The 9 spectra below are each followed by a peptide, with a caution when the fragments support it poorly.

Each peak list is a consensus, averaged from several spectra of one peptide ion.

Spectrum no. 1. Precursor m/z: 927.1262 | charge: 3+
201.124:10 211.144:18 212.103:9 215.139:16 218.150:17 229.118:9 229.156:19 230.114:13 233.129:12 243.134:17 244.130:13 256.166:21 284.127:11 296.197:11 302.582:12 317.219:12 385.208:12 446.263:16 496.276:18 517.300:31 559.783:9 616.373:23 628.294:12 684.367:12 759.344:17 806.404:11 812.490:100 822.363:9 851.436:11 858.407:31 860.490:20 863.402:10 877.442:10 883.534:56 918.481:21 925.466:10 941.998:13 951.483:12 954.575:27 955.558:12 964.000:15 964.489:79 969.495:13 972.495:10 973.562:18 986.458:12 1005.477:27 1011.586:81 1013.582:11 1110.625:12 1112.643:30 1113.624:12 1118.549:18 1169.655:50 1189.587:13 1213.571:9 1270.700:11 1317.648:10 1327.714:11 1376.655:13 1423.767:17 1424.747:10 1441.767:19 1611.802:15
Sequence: LEGADM(+15.99)VFIAAGM(+15.99)GGGTGTGAAPVVAEVAK
Reliability: 99%
Other contenders: none found
What each peak is:
* 218.150 = y2
* 317.219 = y3
* 446.263 = y4
* 517.300 = y5
* 616.373 = y6
* 812.490 = y8
* 883.534 = y9
* 1011.586 = y11
* 1112.643 = y12
* 1169.655 = y13
* 1270.700 = y14
* 1327.714 = y15
* 1441.767 = y17
* 243.134 = b2
* 201.124 = y2-17
* 684.367 = y16-17(2+)
* 1423.767 = y17-18
* 1424.747 = y17-17
* 941.998 = y22-18(2+)
* 215.139 = a2
* 212.103 = internal-TGA-18
* 229.118 = internal-EV
* 230.114 = internal-TGA
* 256.166 = internal-IAA
* 296.197 = internal-PVV
* 496.276 = internal-PVVAE

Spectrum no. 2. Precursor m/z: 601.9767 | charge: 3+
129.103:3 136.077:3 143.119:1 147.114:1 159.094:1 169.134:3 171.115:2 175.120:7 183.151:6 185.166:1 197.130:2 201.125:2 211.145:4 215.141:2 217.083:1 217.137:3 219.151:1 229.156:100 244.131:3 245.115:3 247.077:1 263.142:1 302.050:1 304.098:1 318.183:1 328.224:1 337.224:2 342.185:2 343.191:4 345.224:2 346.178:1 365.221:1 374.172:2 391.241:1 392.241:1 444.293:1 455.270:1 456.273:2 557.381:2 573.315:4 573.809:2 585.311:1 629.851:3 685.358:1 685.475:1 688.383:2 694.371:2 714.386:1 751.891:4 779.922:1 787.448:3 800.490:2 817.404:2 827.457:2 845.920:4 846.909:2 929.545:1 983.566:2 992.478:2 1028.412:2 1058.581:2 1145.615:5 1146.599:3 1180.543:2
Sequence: LGMDELSEEDKLVVAR
Reliability: 99%
Other contenders: none found
What each peak is:
* 175.120 = y1
* 345.224 = y3
* 444.293 = y4
* 557.381 = y5
* 685.475 = y6
* 800.490 = y7
* 929.545 = y8
* 1058.581 = y9
* 1145.615 = y10
* 573.315 = y10(2+)
* 629.851 = y11(2+)
* 694.371 = y12(2+)
* 751.891 = y13(2+)
* 817.404 = y14(2+)
* 845.920 = y15(2+)
* 171.115 = b2
* 392.241 = y7-17(2+)
* 456.273 = y8-18(2+)
* 685.358 = y12-18(2+)
* 143.119 = a2
* 304.098 = internal-GMD
* 573.809 = y10(2+) M+1

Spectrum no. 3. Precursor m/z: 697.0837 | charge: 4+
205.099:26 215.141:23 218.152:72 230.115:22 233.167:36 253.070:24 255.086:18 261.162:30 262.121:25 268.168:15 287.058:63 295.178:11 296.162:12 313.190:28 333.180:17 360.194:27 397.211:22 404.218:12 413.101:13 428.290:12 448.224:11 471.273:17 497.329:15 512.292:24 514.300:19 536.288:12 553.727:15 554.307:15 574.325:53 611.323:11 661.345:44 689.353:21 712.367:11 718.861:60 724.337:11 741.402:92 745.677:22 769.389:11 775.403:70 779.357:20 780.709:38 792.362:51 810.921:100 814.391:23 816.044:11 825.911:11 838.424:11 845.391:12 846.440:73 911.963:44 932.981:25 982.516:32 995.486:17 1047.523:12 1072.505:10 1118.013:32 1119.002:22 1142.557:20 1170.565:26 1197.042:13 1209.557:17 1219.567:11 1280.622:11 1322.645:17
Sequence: QAITSAGTGC(+57.02)M(+15.99)AALDAERYLDGLADAK
Reliability: 90%
Other contenders: none found
What each peak is:
* 218.152 = y2
* 333.180 = y3
* 404.218 = y4
* 574.325 = y6
* 689.353 = y7
* 661.345 = y12(2+)
* 718.861 = y13(2+)
* 775.403 = y14(2+)
* 810.921 = y15(2+)
* 846.440 = y16(2+)
* 313.190 = b3
* 295.178 = b3-18
* 296.162 = b3-17
* 397.211 = b4-17
* 611.323 = b7-18
* 712.367 = b8-18
* 769.389 = b9-18
* 230.115 = internal-AGT

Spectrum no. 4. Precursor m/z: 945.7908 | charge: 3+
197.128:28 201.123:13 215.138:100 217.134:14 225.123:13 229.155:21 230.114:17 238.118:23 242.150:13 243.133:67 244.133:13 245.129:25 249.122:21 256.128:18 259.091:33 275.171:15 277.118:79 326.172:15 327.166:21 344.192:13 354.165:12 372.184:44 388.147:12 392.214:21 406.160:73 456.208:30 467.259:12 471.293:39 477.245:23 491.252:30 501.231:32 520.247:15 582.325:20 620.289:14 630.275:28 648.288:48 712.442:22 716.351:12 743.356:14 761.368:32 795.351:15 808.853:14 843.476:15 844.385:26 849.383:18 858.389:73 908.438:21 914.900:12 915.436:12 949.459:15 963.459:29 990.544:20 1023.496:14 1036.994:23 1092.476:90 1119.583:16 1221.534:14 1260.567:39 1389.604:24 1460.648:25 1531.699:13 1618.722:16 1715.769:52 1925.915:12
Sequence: EIFEELFPLPSAAECVPGGPSVACSSAK
Reliability: 90%
Other contenders: none found
What each peak is:
* 392.214 = y4
* 963.459 = y11
* 243.133 = b2
* 648.288 = b5
* 761.368 = b6
* 908.438 = b7
* 201.123 = y2-17
* 225.123 = b2-18
* 501.231 = b4-18
* 630.275 = b5-18
* 743.356 = b6-18
* 215.138 = a2
* 620.289 = a5
* 230.114 = internal-SAA
* 238.118 = internal-PSA-18
* 256.128 = internal-PSA
* 327.166 = internal-PSAA
* 388.147 = internal-FEE-18
* 406.160 = internal-FEE
* 456.208 = internal-PSAAE
* 471.293 = internal-LFPL
* 244.133 = b2 M+1

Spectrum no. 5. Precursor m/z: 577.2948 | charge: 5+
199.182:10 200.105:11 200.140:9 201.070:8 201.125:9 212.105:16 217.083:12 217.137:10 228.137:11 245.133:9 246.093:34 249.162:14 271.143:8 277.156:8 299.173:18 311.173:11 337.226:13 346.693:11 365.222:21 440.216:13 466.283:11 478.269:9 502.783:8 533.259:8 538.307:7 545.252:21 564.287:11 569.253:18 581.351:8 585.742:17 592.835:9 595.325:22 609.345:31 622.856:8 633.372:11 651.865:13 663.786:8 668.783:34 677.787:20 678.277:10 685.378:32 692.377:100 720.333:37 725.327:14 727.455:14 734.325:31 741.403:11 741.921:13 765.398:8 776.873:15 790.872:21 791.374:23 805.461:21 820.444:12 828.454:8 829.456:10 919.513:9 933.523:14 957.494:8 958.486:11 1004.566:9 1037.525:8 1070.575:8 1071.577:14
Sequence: LYQPQDATTNPSLILNAAQIPEYRK, carrying a potassium ion in place of a proton (+37.956 Da) at an undetermined site
Reliability: 90%
Other contenders: none found
What each peak is:
* 466.283 = y3
* 595.325 = y4
* 692.377 = y5
* 346.693 = y5(2+)
* 805.461 = y6
* 933.523 = y7
* 1004.566 = y8
* 502.783 = y8(2+)
* 538.307 = y9(2+)
* 651.865 = y11(2+)
* 277.156 = b2
* 249.162 = a2
* 271.143 = internal-AAQ
* 299.173 = internal-LNA

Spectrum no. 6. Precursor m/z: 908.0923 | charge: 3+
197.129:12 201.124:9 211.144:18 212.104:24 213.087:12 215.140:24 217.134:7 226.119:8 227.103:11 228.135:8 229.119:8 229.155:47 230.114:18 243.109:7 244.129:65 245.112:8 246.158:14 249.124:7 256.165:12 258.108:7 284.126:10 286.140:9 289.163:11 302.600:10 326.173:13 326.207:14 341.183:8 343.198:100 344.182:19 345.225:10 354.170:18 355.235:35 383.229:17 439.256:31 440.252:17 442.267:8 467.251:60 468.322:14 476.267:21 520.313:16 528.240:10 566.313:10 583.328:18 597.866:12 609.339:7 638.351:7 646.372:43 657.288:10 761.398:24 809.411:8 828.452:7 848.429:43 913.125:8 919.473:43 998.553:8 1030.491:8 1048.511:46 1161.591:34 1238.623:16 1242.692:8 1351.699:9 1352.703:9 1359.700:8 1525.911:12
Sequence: IENQEGLNNF(+44.99)DEILEASDGIMVAR
Reliability: 90%
Other contenders: none found
What each peak is:
* 246.158 = y2
* 345.225 = y3
* 476.267 = y4
* 646.372 = y6
* 761.398 = y7
* 848.429 = y8
* 919.473 = y9
* 1048.511 = y10
* 1161.591 = y11
* 1030.491 = y10-18
* 215.140 = a2
* 286.140 = internal-DGI

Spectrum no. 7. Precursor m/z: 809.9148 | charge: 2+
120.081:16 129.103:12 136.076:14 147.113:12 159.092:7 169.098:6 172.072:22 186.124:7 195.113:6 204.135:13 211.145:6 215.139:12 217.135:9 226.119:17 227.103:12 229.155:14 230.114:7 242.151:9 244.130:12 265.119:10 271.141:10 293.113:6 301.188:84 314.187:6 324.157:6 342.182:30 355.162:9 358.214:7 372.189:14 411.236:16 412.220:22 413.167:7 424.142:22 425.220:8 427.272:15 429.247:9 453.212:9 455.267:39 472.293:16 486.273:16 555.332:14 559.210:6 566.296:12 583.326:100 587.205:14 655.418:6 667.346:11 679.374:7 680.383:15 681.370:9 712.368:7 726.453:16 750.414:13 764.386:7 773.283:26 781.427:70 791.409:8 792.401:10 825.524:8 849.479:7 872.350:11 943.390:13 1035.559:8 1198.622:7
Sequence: GNVEY(+44.99)WVALIQPGK
Reliability: 99%
Other contenders: none found
What each peak is:
* 147.113 = y1
* 204.135 = y2
* 301.188 = y3
* 429.247 = y4
* 655.418 = y6
* 726.453 = y7
* 825.524 = y8
* 172.072 = b2
* 271.141 = b3
* 129.103 = y1-18
* 186.124 = y2-18
* 411.236 = y4-18
* 412.220 = y4-17
* 136.076 = Imm-Y
* 159.092 = Imm-W

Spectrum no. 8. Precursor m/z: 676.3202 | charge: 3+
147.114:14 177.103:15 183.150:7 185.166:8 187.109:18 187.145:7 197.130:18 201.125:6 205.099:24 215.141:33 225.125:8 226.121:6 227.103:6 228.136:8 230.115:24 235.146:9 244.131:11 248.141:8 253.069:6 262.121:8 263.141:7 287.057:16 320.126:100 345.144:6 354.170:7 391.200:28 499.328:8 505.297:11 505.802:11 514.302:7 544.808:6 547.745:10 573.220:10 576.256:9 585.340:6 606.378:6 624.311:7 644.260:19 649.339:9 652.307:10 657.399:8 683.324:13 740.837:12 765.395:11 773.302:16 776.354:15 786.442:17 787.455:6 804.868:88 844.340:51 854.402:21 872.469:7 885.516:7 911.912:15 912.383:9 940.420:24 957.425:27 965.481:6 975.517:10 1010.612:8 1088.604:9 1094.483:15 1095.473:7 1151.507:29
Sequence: EIELADK(+58.01)FENMGAQM(+15.99)VK
Reliability: 50%
Other contenders: EIELADK(+58.01)FENM(+15.99)GAQMVK (prob. 10%)
Positional isomers that this scan does not fully resolve.
What each peak is for the leading candidate:
* 147.114 = y1
* 649.339 = y6
* 624.311 = b10(2+)
* 585.340 = y6-64
* 940.420 = y16-18(2+)
* 225.125 = b2-18
* 354.170 = b3-18
* 215.141 = a2

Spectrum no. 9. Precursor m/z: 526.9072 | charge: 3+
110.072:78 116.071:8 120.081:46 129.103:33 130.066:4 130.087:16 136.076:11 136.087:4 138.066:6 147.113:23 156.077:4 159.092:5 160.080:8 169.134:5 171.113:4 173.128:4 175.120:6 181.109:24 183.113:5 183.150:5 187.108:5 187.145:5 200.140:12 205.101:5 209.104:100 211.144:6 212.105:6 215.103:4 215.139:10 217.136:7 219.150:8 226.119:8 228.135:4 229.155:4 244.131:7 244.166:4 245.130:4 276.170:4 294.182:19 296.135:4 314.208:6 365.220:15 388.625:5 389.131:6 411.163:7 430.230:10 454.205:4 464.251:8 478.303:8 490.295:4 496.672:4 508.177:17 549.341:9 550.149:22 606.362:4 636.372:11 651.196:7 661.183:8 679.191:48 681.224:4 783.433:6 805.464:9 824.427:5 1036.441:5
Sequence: HASDDE(+43.99)PFSALAFK
Reliability: 99%
Other contenders: none found
What each peak is:
* 147.113 = y1
* 294.182 = y2
* 365.220 = y3
* 183.113 = y3(2+)
* 478.303 = y4
* 549.341 = y5
* 636.372 = y6
* 209.104 = b2
* 296.135 = b3
* 411.163 = b4
* 129.103 = y1-18
* 130.087 = y1-17
* 276.170 = y2-18
* 508.177 = b5-18
* 181.109 = a2
* 217.136 = internal-PF-28
* 245.130 = internal-PF
* 389.131 = internal-ASDD
* 110.072 = Imm-H
* 120.081 = Imm-F

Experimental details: Sample source (organism): Escherichia coli. Fragmentation | HCD.